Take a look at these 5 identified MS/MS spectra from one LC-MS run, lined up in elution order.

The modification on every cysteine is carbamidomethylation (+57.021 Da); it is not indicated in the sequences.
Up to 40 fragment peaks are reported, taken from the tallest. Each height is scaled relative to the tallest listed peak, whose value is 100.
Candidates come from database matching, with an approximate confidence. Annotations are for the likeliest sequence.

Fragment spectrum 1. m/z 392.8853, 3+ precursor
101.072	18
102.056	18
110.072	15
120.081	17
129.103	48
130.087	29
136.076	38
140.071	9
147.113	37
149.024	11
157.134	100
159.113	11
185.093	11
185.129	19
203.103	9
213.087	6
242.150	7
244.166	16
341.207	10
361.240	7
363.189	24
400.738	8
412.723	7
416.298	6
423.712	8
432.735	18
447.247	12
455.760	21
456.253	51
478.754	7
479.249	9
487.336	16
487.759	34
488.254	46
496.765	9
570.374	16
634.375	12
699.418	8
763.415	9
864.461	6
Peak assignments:
* 101.072 = Q immonium
* 102.056 = E immonium
* 129.103 = y(1)-H2O
* 130.087 = y(1)-NH3
* 147.113 = y(1)
* 157.134 = a(2)
* 185.129 = b(2)
* 242.150 = int LQ
* 400.738 = y(7)-CH4SO++
* 416.298 = y(3)
* 432.735 = y(7)++
* 487.336 = y(4)
* 487.759 = y(8)-H2O++
* 488.254 = y(8)-NH3++
* 496.765 = y(8)++
* 570.374 = y(5)-CH4SO
* 634.375 = y(5)
* 699.418 = y(6)-CH4SO
* 763.415 = y(6)
* 864.461 = y(7)
Possible peptides:
#1 ALQTEM(ox)ARIK, 99%
Mods: oxidation on M6 | Protein's organism: Homo sapiens

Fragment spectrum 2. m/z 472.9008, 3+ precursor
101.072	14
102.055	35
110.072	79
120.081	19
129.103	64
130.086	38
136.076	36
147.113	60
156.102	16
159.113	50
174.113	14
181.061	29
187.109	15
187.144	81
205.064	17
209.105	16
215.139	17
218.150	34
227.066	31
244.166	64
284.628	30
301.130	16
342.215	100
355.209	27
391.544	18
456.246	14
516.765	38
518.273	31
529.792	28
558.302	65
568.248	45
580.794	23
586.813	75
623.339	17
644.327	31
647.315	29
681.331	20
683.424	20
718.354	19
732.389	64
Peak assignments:
* 102.055 = a(1)
* 110.072 = H immonium
* 129.103 = y(1)-H2O
* 130.086 = y(1)-NH3
* 136.076 = Y immonium
* 147.113 = y(1)
* 209.105 = int HA
* 218.150 = y(2)
* 227.066 = b(2)-H2O
* 284.628 = b(6)-H2O++
* 301.130 = int YH
* 355.209 = y(3)
* 391.544 = y(11)+++
* 518.273 = y(4)
* 529.792 = y(9)++
* 558.302 = y(10)++
* 568.248 = b(6)-H2O
* 586.813 = y(11)++
* 644.327 = y(12)++
* 647.315 = y(5)
* 681.331 = b(7)-H2O
* 718.354 = y(6)
Possible peptides:
#1 EN(deam)GGARLAEYHAK, 99%
Mods: deamidation on N2 | Protein's organism: Homo sapiens

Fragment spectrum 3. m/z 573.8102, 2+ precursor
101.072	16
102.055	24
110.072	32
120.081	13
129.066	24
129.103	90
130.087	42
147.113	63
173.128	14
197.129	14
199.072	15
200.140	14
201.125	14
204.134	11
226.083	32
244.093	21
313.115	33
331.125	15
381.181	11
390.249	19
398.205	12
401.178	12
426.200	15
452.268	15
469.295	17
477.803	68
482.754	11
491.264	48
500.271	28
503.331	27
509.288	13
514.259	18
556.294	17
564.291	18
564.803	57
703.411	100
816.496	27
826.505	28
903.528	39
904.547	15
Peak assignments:
* 102.055 = a(1)
* 129.103 = y(1)-H2O
* 130.087 = y(1)-NH3
* 147.113 = y(1)
* 173.128 = int SL-CO
* 201.125 = int SL
* 226.083 = b(2)-H2O
* 244.093 = b(2)
* 313.115 = b(3)-H2O
* 331.125 = b(3)
* 390.249 = y(3)
* 426.200 = b(4)-H2O
* 452.268 = y(8)++
* 503.331 = y(4)
* 509.288 = y(9)++
* 564.803 = precursor-H2O++
* 703.411 = y(6)
* 816.496 = y(7)
* 903.528 = y(8)
Possible peptides:
#1 ENSLEAIRSK, 99%
Mods: none | Protein's organism: Homo sapiens

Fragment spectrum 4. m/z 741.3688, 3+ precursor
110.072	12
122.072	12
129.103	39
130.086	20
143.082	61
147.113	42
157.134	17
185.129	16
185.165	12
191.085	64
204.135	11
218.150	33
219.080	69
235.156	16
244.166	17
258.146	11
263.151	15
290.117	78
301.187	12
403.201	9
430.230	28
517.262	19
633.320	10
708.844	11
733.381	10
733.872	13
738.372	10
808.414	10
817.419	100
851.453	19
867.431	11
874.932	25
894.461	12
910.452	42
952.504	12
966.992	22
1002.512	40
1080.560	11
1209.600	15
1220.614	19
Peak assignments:
* 110.072 = H immonium
* 129.103 = y(1)-H2O
* 130.086 = y(1)-NH3
* 147.113 = y(1)
* 157.134 = int AL-CO
* 185.129 = int AL
* 191.085 = a(2)
* 218.150 = y(2)
* 219.080 = b(2)
* 290.117 = b(3)
* 403.201 = b(4)
* 430.230 = y(4)
* 517.262 = y(5)
* 808.414 = y(14)-H2O++
* 817.419 = y(14)++
* 874.932 = y(15)++
* 910.452 = y(16)++
* 966.992 = y(17)++
* 1002.512 = y(18)++
Possible peptides:
#1 SMALADPENRQLEIHSPDAK, 90%
Mods: none | Protein's organism: Homo sapiens

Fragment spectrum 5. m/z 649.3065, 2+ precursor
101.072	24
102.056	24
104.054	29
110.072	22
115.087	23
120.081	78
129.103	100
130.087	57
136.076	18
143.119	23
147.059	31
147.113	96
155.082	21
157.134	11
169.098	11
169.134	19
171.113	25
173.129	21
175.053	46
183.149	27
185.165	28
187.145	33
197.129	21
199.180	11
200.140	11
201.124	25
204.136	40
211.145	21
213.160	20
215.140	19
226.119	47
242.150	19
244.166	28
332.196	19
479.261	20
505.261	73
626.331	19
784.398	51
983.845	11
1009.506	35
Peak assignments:
* 101.072 = Q immonium
* 104.054 = M immonium
* 120.081 = F immonium
* 129.103 = y(1)-H2O
* 130.087 = y(1)-NH3
* 147.059 = a(1)
* 147.113 = y(1)
* 175.053 = b(1)
* 204.136 = y(2)
* 226.119 = int PQ
* 332.196 = y(3)
* 479.261 = y(4)
* 505.261 = y(9)++
* 626.331 = y(5)
* 784.398 = y(7)
* 1009.506 = y(9)
Possible peptides:
#1 (carb)-MNPQSAFFQGK, 99%
Mods: carbamylation on the N-terminus | Protein's organism: Homo sapiens

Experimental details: Taxon: Homo sapiens. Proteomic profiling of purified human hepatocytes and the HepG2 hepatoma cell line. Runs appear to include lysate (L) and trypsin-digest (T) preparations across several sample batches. Recorded for this sample: method: Q Exactive, LC-MS/MS. The proteins underwent trypsin digestion. How were the ions fragmented? By HCD.